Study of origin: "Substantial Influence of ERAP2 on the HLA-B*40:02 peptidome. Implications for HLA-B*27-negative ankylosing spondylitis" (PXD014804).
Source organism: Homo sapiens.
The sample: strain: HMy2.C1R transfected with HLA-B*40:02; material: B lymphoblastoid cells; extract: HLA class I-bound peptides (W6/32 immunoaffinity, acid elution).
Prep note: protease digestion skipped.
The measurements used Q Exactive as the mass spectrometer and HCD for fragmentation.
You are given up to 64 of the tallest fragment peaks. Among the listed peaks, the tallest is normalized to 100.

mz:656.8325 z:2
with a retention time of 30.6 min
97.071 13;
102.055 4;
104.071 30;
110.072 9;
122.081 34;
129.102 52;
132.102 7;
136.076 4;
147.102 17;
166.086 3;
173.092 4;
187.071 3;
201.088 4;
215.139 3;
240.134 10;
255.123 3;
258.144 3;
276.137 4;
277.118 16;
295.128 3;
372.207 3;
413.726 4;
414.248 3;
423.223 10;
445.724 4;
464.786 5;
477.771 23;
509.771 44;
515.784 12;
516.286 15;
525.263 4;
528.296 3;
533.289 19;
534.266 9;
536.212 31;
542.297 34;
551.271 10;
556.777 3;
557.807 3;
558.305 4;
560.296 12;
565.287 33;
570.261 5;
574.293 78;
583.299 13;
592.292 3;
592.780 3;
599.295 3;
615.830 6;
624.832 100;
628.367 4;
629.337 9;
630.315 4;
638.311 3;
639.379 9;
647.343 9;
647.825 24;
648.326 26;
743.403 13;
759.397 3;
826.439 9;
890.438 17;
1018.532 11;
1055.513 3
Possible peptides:
  KERESIM[Oxidation]KEF | 99%
Mods: oxidation on M7; Chemical formula: C56H93N15O19S; Matched intensity: 49%; Bond coverage: 8 of 9; From protein: Eukaryotic initiation factor 4A-III (EIF4A3, P38919); Stretches of unproven order: E4-S5
Assigned peaks:
mz,ion
166.09,y1
295.13,y2
423.22,y3
570.26,y4
1055.51,y8
592.78,y9 2+
258.14,b2
414.25,b3
630.32,b5
743.40,b6
372.21,b6 2+
890.44,b7
445.72,b7 2+
1018.53,b8
509.77,b8 2+
574.29,b9 2+
277.12,y2-H2O
240.13,b2-H2O
826.44,b7-CH4SO
565.29,b9-H2O 2+
624.83,precursor-CH4SO 2+
647.83,precursor-H2O 2+
648.33,precursor-NH3 2+
102.06,Imm-E